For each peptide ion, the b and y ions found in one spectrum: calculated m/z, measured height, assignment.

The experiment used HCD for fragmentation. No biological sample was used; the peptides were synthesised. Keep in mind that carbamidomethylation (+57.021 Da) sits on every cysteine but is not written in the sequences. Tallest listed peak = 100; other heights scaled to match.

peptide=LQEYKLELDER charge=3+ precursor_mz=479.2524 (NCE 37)
```
175.12:23% = y1
242.15:9% = b2
304.16:100% = y2
371.19:2% = b3
419.19:12% = y3
451.75:9% = y7 2+
532.27:21% = y4
533.28:6% = y8 2+
661.32:37% = y5
774.40:52% = y6
902.49:13% = y7
1065.56:7% = y8
```

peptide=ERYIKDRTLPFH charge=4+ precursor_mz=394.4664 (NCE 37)
```
156.08:100% = y1
200.60:3% = y3 2+
257.14:1% = y4 2+
286.15:44% = b2
303.15:14% = y2
321.18:1% = b7 3+
385.72:2% = y6 2+
400.20:11% = y3
403.21:6% = b6 2+
424.91:1% = b10 3+
443.23:7% = y7 2+
449.21:25% = b3
481.26:2% = b7 2+
507.28:6% = y8 2+
531.79:6% = b8 2+
562.30:4% = b4
588.33:8% = b9 2+
710.39:8% = b11 2+
805.42:2% = b6
```

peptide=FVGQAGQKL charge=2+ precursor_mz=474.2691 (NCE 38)
```
132.10:5% = y1
247.14:44% = b2
260.20:82% = y2
304.17:6% = b3
388.26:7% = y3
432.22:2% = b4
445.28:31% = y4
516.31:46% = y5
644.37:3% = y6
701.39:100% = y7
800.46:18% = y8
```

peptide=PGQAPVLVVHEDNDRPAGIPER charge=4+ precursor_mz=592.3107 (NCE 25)
```
155.08:20% = b2
283.14:20% = b3
354.18:20% = b4
502.57:20% = y13 3+
535.60:10% = y14 3+
620.31:10% = y11 2+
663.38:10% = b7
671.69:100% = y18 3+
684.83:30% = y12 2+
695.37:60% = y19 3+
738.05:10% = y20 3+
753.36:40% = y13 2+
757.06:60% = y21 3+
802.89:30% = y14 2+
852.43:20% = y15 2+
1007.03:10% = y18 2+
```